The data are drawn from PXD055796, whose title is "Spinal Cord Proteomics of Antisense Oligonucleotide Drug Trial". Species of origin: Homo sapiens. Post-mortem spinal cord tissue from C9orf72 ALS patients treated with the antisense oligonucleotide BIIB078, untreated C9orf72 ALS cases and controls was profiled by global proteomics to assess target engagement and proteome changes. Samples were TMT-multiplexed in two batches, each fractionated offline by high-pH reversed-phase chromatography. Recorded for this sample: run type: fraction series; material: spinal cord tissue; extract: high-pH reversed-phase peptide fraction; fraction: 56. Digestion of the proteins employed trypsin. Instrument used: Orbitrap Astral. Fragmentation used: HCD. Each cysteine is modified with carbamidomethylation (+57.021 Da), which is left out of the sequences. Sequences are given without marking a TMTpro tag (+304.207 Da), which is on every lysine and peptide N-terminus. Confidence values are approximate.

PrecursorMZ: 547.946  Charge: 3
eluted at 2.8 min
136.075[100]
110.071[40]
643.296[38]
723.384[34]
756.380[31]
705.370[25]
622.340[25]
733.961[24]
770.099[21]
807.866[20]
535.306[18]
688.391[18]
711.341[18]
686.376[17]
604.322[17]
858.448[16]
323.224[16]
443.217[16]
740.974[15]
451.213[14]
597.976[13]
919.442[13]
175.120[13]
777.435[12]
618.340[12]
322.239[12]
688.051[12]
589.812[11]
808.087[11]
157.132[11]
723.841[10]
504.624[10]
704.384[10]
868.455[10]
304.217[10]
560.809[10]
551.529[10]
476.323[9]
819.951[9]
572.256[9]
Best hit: TESTYLAEMHR - 99%
PTMs: only the fixed ones; Formula: C64[13C]7H113N17[15N]2O23S; Calculated mass: 1640.8153 Da; Explained intensity: 51%; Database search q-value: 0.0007; Protein: Protein Aster-B (GRAMD1B, Q3KR37); Position in protein: 538-548; Precursor neutral mass: 1640.816 Da; Order taken from the database: T1-E2, M9-H10
Assigned peaks: 175.120 is y1+, 443.217 is y3+, 572.256 is y4+, 643.296 is y5+, 756.380 is y6+, 919.442 is y7+, 535.306 is b2+, 622.340 is b3+, 723.384 is b4+, 604.322 is b3-H2O+, 705.370 is b4-H2O+, 110.071 is H immonium, 136.075 is Y immonium